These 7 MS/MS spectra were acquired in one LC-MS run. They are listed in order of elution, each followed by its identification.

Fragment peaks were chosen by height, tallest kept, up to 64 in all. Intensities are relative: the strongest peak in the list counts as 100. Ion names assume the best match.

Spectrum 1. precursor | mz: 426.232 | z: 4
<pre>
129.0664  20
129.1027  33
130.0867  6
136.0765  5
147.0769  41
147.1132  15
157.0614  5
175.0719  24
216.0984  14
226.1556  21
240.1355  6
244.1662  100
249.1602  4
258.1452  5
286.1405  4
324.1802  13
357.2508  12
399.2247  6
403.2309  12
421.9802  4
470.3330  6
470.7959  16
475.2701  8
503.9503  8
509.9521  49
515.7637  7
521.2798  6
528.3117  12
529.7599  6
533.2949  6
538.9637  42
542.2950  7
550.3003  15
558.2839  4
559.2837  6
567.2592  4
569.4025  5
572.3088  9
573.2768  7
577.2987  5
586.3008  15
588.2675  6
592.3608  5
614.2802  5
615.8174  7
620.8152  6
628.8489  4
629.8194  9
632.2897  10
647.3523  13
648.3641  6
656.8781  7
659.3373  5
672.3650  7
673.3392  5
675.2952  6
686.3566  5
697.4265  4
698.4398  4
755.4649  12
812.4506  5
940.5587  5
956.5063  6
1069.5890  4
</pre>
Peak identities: y1 +K at 147.1132; y2 +P at 244.1662; y3 +I at 357.2508; y4 +I at 470.3330; y5 +V at 569.4025; y6 +E at 698.4398; y7 +G at 755.4649; y9++ +GK at 470.7959; y10++ +N[+0.9840] at 528.3117; y11++ +K at 592.3608; y12++ +E at 656.8781; y14+++ +SQ at 509.9521; y15+++ +S at 538.9637; b2 +SS at 175.0719; b11++ at 567.2592; b13++ +VI at 673.3392; y1-H2O at 129.1027; y1-NH3 at 130.0867; y2-H2O at 226.1556; y12-NH3++ at 648.3641; b2-H2O at 157.0614; a2 at 147.0769; precursor-NH3++++ at 421.9802; internal SQ at 216.0984; internal EK-H2O at 240.1355; internal EK at 258.1452; internal GEV at 286.1405; internal GEVI at 399.2247
Proposed peptides: {"SSSQEKN[+0.9840]GKGEVIIPK": 0.99}
Calculated mass: 1700.8945 Da
Protein's organism: Homo sapiens
Residues whose order the peaks leave open: S3-Q4, G8-K9

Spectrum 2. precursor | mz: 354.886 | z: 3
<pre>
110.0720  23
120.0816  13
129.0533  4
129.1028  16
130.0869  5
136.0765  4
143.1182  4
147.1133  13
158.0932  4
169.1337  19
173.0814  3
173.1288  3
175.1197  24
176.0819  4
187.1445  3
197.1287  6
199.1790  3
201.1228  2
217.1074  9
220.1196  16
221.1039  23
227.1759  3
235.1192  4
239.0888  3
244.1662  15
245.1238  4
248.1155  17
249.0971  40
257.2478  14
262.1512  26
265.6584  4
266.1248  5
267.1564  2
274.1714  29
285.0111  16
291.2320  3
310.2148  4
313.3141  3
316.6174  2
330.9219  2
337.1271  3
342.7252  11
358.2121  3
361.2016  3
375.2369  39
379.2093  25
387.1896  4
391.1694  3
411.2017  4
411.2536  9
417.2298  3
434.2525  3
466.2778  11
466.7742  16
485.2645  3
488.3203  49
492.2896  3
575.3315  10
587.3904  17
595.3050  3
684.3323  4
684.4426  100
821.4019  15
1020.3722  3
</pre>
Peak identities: y1 +R at 175.1197; y2 +S at 262.1512; y3 +L at 375.2369; y4 +L at 488.3203; y5 +V at 587.3904; y6 +P at 684.4426; y6++ at 342.7252; y7++ +H at 411.2536; b3 +LQH at 379.2093; b5 +PV at 575.3315; y1-NH3 at 158.0932; y2-NH3 at 245.1238; y3-NH3 at 358.2121; y8-H2O++ at 466.2778; y8-NH3++ at 466.7742; b3-H2O at 361.2016; internal PV-CO at 169.1337; internal LS-CO at 173.1288; internal PV at 197.1287; internal LL-CO at 199.1790; internal LS at 201.1228; internal LL at 227.1759; internal HP at 235.1192; internal QH at 266.1248; internal PVL at 310.2148; H immonium at 110.0720
Proposed peptides: {"LQHPVLLSR": 0.99}
Calculated mass: 1061.6346 Da
Protein's organism: Homo sapiens
Residues whose order the peaks leave open: L1-Q2

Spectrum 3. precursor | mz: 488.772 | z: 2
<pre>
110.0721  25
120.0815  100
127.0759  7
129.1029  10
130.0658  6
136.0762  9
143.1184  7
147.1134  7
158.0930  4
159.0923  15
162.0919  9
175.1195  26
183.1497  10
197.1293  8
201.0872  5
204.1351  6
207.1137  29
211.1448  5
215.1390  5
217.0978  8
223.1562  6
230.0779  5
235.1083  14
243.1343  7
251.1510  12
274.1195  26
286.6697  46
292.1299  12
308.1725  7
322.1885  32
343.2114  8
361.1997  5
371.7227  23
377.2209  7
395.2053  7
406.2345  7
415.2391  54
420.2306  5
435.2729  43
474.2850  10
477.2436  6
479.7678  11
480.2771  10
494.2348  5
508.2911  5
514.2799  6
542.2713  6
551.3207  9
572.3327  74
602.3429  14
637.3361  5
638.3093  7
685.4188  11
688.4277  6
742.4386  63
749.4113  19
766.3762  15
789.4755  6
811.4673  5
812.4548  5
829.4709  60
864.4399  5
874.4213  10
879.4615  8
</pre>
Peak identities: y1 +R at 175.1195; y2 +F at 322.1885; y3 +L at 435.2729; y4 +H at 572.3327; y4++ at 286.6697; y5 +L at 685.4188; y5++ at 343.2114; y6 +G at 742.4386; y6++ at 371.7227; y7 +S at 829.4709; y7++ at 415.2391; b2 +FS at 235.1083; b3 +G at 292.1299; b5 +LH at 542.2713; y1-NH3 at 158.0930; y7-H2O at 811.4673; y7-H2O++ at 406.2345; b2-H2O at 217.0978; b3-H2O at 274.1195; a2 at 207.1137; a5 at 514.2799; precursor-H2O++ at 479.7678; internal LH-CO at 223.1562; internal LH at 251.1510; internal GLH at 308.1725; internal SGLH at 395.2053; H immonium at 110.0721; F immonium at 120.0815
Proposed peptides: {"FSGLHLFR": 0.99}
Calculated mass: 975.5290 Da
Protein's organism: Homo sapiens
Residues whose order the peaks leave open: none

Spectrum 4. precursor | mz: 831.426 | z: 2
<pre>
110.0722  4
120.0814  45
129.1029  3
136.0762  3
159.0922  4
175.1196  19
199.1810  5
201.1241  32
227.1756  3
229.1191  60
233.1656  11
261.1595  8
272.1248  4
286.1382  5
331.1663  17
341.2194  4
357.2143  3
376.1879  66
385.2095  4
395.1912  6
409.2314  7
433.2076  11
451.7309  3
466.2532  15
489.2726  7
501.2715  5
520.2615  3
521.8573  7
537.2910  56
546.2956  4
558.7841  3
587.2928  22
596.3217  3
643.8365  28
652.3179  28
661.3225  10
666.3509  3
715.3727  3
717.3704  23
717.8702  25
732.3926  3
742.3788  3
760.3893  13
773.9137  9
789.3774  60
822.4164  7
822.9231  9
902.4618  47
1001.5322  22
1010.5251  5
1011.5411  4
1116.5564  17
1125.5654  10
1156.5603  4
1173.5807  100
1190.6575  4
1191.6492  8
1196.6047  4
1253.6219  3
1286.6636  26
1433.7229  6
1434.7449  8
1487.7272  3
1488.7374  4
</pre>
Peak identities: y1 +R at 175.1196; y3 +PH at 409.2314; y4 +G at 466.2532; y5 +A at 537.2910; y6 +N[+0.9840] at 652.3179; y7 +H at 789.3774; y7++ at 395.1912; y8 +I at 902.4618; y8++ at 451.7309; y9 +V at 1001.5322; y9++ at 501.2715; y10 +D at 1116.5564; y10++ at 558.7841; y11 +G at 1173.5807; y11++ at 587.2928; y12 +I at 1286.6636; y12++ at 643.8365; y13 +F at 1433.7229; y13++ at 717.3704; y14++ +L at 773.9137; b2 +DL at 229.1191; b3 +F at 376.1879; b4 +I at 489.2726; b5 +G at 546.2956; b6 +D at 661.3225; b7 +V at 760.3893; b9 +IH at 1010.5251; b10 +N[+0.9840] at 1125.5654; b11 +A at 1196.6047; b12 +G at 1253.6219; b14 +PH at 1487.7272; y5-NH3 at 520.2615; y11-NH3 at 1156.5603; b7-H2O at 742.3788; a2 at 201.1241; a7 at 732.3926; precursor-H2O++ at 822.4164; internal LF-CO at 233.1656; internal LF at 261.1595; internal GDV at 272.1248; internal IGD at 286.1382; internal IGDV at 385.2095; internal FIGD at 433.2076; H immonium at 110.0722; F immonium at 120.0814; y13++ isotope at 717.8702; precursor-H2O++ isotope at 822.9231; b14 isotope at 1488.7374
Proposed peptides: {"DLFIGDVIHN[+0.9840]AGPHR": 0.99}
Calculated mass: 1660.8322 Da
Protein's organism: Homo sapiens
Residues whose order the peaks leave open: P13-H14

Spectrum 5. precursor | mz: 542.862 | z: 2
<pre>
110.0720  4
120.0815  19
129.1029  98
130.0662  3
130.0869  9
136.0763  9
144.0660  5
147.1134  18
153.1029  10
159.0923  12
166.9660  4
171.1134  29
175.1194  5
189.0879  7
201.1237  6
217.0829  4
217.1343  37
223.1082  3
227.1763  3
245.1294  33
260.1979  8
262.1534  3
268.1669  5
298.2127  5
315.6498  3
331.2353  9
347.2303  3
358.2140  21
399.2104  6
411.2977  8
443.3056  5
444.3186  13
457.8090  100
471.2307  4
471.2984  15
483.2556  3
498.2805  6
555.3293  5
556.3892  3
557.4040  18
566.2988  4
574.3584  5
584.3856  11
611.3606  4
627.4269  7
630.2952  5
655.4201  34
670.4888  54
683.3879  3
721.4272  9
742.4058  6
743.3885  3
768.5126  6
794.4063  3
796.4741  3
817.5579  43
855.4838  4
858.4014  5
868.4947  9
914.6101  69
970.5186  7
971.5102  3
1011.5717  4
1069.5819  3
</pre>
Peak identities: y1 +K at 147.1134; y2 +I at 260.1979; y3 +A at 331.2353; y4 +L at 444.3186; y5 +L at 557.4040; y6 +L at 670.4888; y7 +F at 817.5579; y8 +P at 914.6101; y8++ at 457.8090; b1 +[+42.0106]-K at 171.1134; b2 +P at 268.1669; y1-H2O at 129.1029; y1-NH3 at 130.0869; internal PF-CO at 217.1343; internal LL at 227.1763; internal PF at 245.1294; internal LLA at 298.2127; internal PFL at 358.2140; internal LLLA at 411.2977; internal PFLL at 471.2984; internal PFLLL at 584.3856; internal PFLLLA at 655.4201; F immonium at 120.0815
Proposed peptides: {"[+42.0106]-KPFLLLAIK": 0.99}
Calculated mass: 1083.7056 Da
Protein's organism: Homo sapiens
Residues whose order the peaks leave open: none
Another precursor seems to contribute: KPQEM[+15.9949]IDIWSQLQSAHLK [z=4] - b4 at 483.2556; y5 at 555.3293; b5 at 630.2952; y6 at 683.3879; y7 at 796.4741; b7 at 858.4014

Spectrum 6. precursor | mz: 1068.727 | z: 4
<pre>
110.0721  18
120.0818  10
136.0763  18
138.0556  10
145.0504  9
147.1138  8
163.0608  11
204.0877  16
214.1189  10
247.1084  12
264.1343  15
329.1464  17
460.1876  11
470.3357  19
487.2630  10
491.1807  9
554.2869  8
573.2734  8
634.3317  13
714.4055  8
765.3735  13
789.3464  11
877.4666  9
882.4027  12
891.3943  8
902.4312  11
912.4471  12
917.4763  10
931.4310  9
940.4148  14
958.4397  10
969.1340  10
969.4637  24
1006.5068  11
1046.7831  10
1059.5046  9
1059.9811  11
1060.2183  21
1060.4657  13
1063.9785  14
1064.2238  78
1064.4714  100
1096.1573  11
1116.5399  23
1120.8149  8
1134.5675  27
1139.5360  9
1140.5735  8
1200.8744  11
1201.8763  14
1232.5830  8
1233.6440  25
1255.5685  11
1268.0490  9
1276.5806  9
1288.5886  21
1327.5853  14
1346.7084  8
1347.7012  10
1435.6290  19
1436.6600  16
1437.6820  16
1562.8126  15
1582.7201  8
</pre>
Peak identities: y5 at 487.2630; y6 +F at 634.3317; y7 +M at 765.3735; y8 +F at 912.4471; y9 +G at 969.4637; y10 +F at 1116.5399; y12 +GD at 1288.5886; y14 +FF at 1582.7201; y33+++ at 1200.8744; b4-NH3 at 491.1807; b23-NH3++ at 1268.0490; a2 at 264.1343; precursor-H2O++++ at 1063.9785; precursor-NH3++++ at 1064.2238; H immonium at 110.0721; F immonium at 120.0818; Y immonium at 136.0763; precursor-NH3++++ isotope at 1064.4714
Proposed peptides: {"QYDTYGEEGLKDGHQSSHGDIFSHFFGDFGFMFGGTPR at M+1": 0.90}
Calculated mass: 4269.8552 Da
Protein's organism: Homo sapiens
Residues whose order the peaks leave open: Q1-Y5, G6-H24, G27-D28, G34-R38

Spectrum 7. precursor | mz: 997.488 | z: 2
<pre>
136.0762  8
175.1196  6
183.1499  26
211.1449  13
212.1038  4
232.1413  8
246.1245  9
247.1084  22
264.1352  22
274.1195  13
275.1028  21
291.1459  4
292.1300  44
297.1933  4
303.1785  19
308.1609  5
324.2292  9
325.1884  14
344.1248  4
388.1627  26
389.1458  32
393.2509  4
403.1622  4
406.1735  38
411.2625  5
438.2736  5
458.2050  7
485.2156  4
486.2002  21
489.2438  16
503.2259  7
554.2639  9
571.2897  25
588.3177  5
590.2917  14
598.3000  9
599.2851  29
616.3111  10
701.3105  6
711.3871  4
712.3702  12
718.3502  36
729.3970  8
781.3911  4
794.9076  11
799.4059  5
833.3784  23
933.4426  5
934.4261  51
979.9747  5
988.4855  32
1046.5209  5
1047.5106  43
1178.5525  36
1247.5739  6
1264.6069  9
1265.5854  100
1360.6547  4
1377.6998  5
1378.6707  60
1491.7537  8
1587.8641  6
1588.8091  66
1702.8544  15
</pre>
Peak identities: y1 +R at 175.1196; y2 +G at 232.1413; y3 +A at 303.1785; y5 +GE at 489.2438; y6 +T at 590.2917; y7 +Q at 718.3502; y8 +N[+0.9840] at 833.3784; y9 +T at 934.4261; y10 +L at 1047.5106; y11 +M at 1178.5525; y12 +S at 1265.5854; y13 +L at 1378.6707; y14 +I at 1491.7537; y15 +P at 1588.8091; y15++ at 794.9076; y16 +N at 1702.8544; b2 +QY at 292.1300; b3 +N at 406.1735; b4 +P at 503.2259; b5 +I at 616.3111; b6 +L at 729.3970; y12-H2O at 1247.5739; y13-H2O at 1360.6547; b2-H2O at 274.1195; b2-NH3 at 275.1028; b3-H2O at 388.1627; b3-NH3 at 389.1458; b4-H2O at 485.2156; b4-NH3 at 486.2002; b5-H2O at 598.3000; b5-NH3 at 599.2851; b6-H2O at 711.3871; b6-NH3 at 712.3702; b7-NH3 at 799.4059; a2 at 264.1352; a5 at 588.3177; precursor-H2O++ at 988.4855; internal PI-CO at 183.1499; internal PI at 211.1449; internal NP at 212.1038; internal PIL at 324.2292; internal NPI at 325.1884; internal PILS at 411.2625; internal NPIL at 438.2736; Y immonium at 136.0762
Proposed peptides: {"QYNPILSMLTN[+0.9840]QTGEAGR": 0.98}
Calculated mass: 1992.9575 Da
Protein's organism: Homo sapiens
Residues whose order the peaks leave open: Q1-Y2, G14-E15

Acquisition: Organism: Homo sapiens. Digested with trypsin. Precursors were fragmented using HCD.